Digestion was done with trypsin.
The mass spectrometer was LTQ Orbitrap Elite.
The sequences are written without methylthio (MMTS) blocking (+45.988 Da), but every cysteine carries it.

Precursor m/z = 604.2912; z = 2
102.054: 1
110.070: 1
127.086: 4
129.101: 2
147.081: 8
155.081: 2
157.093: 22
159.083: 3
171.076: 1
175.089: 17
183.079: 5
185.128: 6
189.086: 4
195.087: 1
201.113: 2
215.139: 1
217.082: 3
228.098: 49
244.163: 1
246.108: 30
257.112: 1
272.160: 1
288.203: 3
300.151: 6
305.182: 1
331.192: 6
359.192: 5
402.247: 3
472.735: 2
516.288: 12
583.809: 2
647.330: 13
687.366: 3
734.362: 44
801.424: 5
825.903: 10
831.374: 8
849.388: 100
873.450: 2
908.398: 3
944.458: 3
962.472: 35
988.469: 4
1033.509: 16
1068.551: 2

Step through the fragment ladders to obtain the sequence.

Neutral mass 1206.568 Da (precursor m/z 604.2912, 2+).

The y series is read from the C-terminus and starts from water plus a proton (19.018):
y2 288.203: +269.185 = possibly L/I + R (order not shown)
y3 402.247: +114.044 = N
y4 516.288: +114.041 = N
y5 647.330: +131.042 = M
y6 734.362: +87.032 = S
y7 849.388: +115.026 = D
y8 962.472: +113.084 = L/I
y9 1033.509: +71.037 = A
Spacing between the final y ion and MH+: 174.07 = maybe S + S

b series | from N-terminus | start H+ (1.007):
b? 246.108: +245.101 = possibly M + N (order not shown)
b? 359.192: +113.084 = L/I

Putting the steps together: [174.07 Da]ALDSMNN[269.185 Da]. This is not a full sequence. Leu and Ile weigh the same, so both are written L.

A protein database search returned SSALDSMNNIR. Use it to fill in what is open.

174.07: SS, 174.064 by calculation
269.185: IR, 269.185 by calculation
The peptide's calculated mass is 1206.566 Da.

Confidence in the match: near certain, 99%
Explained peaks:
288.203: y2+
402.247: y3+
516.288: y4+
647.330: y5+
734.362: y6+
849.388: y7+
962.472: y8+
1033.509: y9+
246.108: b3+
359.192: b4+
831.374: y7-H2O+
944.458: y8-H2O+
472.735: y8-H2O++
228.098: b3-H2O+
185.128: int(AL)
272.160: int(SAL)